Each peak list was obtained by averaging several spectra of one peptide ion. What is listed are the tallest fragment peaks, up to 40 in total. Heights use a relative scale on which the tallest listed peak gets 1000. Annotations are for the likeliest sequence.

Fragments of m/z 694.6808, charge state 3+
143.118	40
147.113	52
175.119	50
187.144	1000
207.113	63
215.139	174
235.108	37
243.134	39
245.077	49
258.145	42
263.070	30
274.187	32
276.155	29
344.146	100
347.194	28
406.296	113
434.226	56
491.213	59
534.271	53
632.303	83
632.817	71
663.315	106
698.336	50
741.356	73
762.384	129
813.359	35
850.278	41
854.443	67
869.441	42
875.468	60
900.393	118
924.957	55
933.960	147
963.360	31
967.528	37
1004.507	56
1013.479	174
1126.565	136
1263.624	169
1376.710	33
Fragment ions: 147.11 (y1), 187.14 (a2), 215.14 (b2), 243.13 (int. IE), 245.08 (int. ED), 258.15 (y2-H2O), 276.16 (y2), 344.15 (int. EDV), 347.19 (y3), 434.23 (y4), 698.34 (y6), 813.36 (y7), 900.39 (y8), 1013.48 (y9), 1126.57 (y10), 1263.62 (y11), 1376.71 (y12)
Top hit: TIEDVF[Deamidated]IHLLSDTYSAEK, secure
Formula: C94H144N20O33
Explained intensity: 61%
Cleavages seen: 12 of 17
Protein match: Protein YciF (yciF, P21362)
Protein positions: 5-22
Organism: Escherichia coli
Residues the ladder does not order: T1-I2, E3-F6, T13-Y14

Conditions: Source species: Escherichia coli. Fragmented using HCD.